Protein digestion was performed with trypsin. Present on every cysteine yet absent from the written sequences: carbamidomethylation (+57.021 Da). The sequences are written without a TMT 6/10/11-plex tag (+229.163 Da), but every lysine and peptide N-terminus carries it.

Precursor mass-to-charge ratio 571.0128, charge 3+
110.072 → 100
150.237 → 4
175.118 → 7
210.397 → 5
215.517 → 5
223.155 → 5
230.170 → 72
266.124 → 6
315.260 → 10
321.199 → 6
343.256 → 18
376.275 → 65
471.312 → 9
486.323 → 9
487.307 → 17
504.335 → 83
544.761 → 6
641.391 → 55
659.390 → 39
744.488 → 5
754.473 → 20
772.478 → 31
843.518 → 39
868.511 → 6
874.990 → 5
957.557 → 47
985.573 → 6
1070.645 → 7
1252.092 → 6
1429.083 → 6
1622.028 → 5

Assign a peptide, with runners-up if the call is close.
LQTSLANLHQK
Assignment confidence: very strong, 99%

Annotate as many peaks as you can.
{"imm. H": 110.072, "cleaved tag": 230.170, "internal HQ": 266.124, "a1+": 315.260, "y3++": 321.199, "b1+": 343.256, "y1+": 376.275, "b2+": 471.312, "y2-H2O+": 486.323, "y2-NH3+": 487.307, "y2+": 504.335, "y3+": 641.391, "b4+": 659.390, "y4+": 754.473, "b5+": 772.478, "b6+": 843.518, "y5+": 868.511, "b7+": 957.557, "b8+": 1070.645}